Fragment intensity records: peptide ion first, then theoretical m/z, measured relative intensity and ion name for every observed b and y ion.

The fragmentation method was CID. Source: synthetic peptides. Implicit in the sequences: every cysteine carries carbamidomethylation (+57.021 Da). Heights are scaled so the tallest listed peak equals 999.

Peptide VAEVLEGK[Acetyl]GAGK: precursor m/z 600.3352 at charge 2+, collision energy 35
171.113 20 b2
300.155 230 b3
399.224 300 b4
401.227 10 y8++
498.772 10 b10++
502.298 140 y5
512.308 430 b5
515.282 190 y10++
550.801 40 y11++
559.320 999 y6
641.350 589 b6
688.362 809 y7
698.372 120 b7
801.446 719 y8
900.515 190 y9
1029.557 80 y10
1053.557 20 b11

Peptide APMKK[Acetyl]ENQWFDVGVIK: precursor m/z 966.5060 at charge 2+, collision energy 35
300.138 40 b3
359.265 60 y3
416.287 280 y4
428.233 80 b4
482.269 30 y8++
485.245 20 b8++
515.355 779 y5
546.298 10 y9++
578.284 40 b9++
598.338 110 b5
630.382 330 y6
651.819 20 b10++
667.841 40 y11++
709.332 130 b11++
727.381 310 b6
752.893 20 y12++
758.866 100 b12++
777.451 280 y7
787.377 130 b13++
816.941 500 y13++
836.911 330 b14++
841.424 250 b7
882.461 390 y14++
893.453 160 b15++
930.987 320 y15++
969.482 30 b8
1091.588 140 y9
1155.562 290 b9
1205.631 529 y10
1302.630 380 b10
1334.674 609 y11
1417.657 999 b11
1504.779 679 y12
1516.725 400 b12
1573.747 100 b13
1632.874 100 y13
1672.815 260 b14
1763.915 30 y14
1785.899 90 b15

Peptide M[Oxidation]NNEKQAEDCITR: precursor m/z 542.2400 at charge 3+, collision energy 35
175.119 60 y1
262.086 140 b2
275.144 60 y4++
276.167 340 y2
317.137 80 b5++
332.658 110 y5++
376.129 50 b3
381.166 180 b6++
389.251 350 y3
397.179 70 y6++
416.685 200 b7++
432.698 150 y7++
481.206 400 b8++
496.727 130 y8++
505.171 70 b4
549.281 320 y4
618.735 160 b10++
625.296 50 y10++
633.266 110 b5
664.308 999 y5
675.277 110 b11++
682.317 430 y11++
725.800 50 b12++
739.339 90 y12++
761.325 170 b6
793.351 440 y6
832.362 90 b7
864.388 360 y7
961.404 40 b8
992.447 20 y8
1076.431 10 b9